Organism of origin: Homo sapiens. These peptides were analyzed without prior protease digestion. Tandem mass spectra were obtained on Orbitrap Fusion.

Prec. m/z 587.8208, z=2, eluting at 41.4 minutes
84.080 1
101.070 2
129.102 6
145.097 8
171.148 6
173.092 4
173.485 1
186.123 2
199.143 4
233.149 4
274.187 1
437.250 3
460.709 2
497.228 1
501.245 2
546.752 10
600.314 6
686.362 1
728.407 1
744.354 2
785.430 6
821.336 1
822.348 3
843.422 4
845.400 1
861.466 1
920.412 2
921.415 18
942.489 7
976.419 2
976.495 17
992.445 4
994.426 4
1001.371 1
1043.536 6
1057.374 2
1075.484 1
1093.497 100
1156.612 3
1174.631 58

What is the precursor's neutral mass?
With 1.00728 as the proton mass, (m/z − 1.00728) × 2 = 1173.627 Da.

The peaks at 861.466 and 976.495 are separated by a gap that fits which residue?
The distance between the peaks is 115.029, which fits the residue mass of aspartate (D), 115.027.

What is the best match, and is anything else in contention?
VVDEKSGQVTL - 0.99

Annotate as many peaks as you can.
1174.63 precursor, 976.50 y9, 942.49 b9, 171.15 a2, 1043.54 b10, 233.15 y2, 199.14 b2, 843.42 b8, 101.07 immonium Q, 861.47 y8, 84.08 immonium K-17

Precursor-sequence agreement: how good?
Calc. m/z 587.8193, error +2.5 ppm.

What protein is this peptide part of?
E3 ubiquitin-protein ligase CHFR (CHFR, Q96EP1), residues 64 to 74.